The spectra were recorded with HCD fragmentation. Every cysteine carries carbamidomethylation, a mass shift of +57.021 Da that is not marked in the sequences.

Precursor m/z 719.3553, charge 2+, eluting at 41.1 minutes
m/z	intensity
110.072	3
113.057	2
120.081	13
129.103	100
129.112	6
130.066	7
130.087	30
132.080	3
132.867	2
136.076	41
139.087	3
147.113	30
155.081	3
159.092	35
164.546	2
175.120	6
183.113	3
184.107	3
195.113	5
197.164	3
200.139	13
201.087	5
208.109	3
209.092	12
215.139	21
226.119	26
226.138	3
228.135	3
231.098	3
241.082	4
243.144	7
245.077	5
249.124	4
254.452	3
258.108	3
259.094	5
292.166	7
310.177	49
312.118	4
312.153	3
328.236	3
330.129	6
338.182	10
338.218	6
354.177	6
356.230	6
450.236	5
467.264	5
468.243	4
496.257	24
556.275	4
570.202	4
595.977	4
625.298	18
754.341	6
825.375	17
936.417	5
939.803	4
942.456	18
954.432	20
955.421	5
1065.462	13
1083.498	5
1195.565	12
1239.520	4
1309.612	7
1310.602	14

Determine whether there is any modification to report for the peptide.
Nope.

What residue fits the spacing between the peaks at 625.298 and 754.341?
Peak-to-peak difference 129.043; matches glutamate (E), residue mass 129.043.

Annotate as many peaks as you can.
{"y1-H2O": 129.103, "y2": 310.177, "imm Y": 136.076, "imm W": 159.092, "y1": 147.113, "y1-NH3": 130.087, "b2-NH3": 226.119, "y3": 496.257, "y7": 954.432, "y4": 625.298, "b8": 942.456, "y6": 825.375, "y8-NH3": 1065.462, "int(NL-CO)": 200.139, "y9": 1195.565, "y2-H2O": 292.166, "y10": 1309.612, "b2": 243.144, "b3-H2O": 338.218, "b3": 356.230, "y5": 754.341, "int(EAE)": 330.129, "int(EE)": 259.094, "b4-NH3": 467.264, "y7-H2O": 936.417, "int(EA)": 201.087, "int(EAE-H2O)": 312.118, "int(EE-H2O)": 241.082, "int(NL)": 228.135, "int(QE)": 258.108, "a3": 328.236, "int(EE-CO)": 231.098}

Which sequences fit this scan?
KNLQEAEEWYK, near certain, 99%